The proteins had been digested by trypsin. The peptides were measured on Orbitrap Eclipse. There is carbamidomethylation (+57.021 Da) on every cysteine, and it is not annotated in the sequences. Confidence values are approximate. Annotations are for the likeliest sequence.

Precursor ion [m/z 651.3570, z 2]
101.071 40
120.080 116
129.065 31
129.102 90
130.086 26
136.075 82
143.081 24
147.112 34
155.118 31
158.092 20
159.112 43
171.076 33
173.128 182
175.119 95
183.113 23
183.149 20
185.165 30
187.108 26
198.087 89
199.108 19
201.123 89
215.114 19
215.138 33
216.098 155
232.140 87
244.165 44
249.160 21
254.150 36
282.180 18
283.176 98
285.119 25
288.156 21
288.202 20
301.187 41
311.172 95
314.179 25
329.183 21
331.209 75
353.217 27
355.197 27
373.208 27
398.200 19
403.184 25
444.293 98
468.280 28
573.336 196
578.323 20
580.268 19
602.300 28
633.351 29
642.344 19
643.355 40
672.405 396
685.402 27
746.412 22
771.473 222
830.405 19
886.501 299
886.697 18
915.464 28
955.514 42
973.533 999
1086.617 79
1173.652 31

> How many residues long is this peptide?
Peptide length = 13 residues.

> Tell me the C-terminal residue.
Arginine, symbol R.

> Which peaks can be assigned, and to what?
175.12 → y1
232.14 → y2
331.21 → y3
444.29 → y4
573.34 → y5
672.41 → y6
771.47 → y7
886.50 → y8
973.53 → y9
1086.62 → y10
1173.65 → y11
129.07 → b2
216.10 → b3
329.18 → b4
158.09 → y1-NH3
215.11 → y2-NH3
314.18 → y3-NH3
955.51 → y9-H2O
578.32 → y11-H2O²⁺
198.09 → b3-H2O
311.17 → b4-H2O
398.20 → b5-H2O
101.07 → a2
301.19 → a4
173.13 → SI-CO internal
183.11 → SI-H2O internal
201.12 → SI internal
288.16 → SIS internal
403.18 → SISD internal

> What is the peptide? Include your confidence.
1. GASISDVVEIVGR (99%)

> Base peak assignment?
m/z 973.533 represents y9, namely the last 9 residues (SDVVEIVGR), charge 1+.

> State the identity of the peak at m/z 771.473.
Peak m/z 771.473 -> y7: the last 7 residues (VVEIVGR), charge 1+.

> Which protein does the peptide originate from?
mTERF protein (KIW84_014277, A0A9D5BMJ9, Pisum sativum), residues 131 to 143.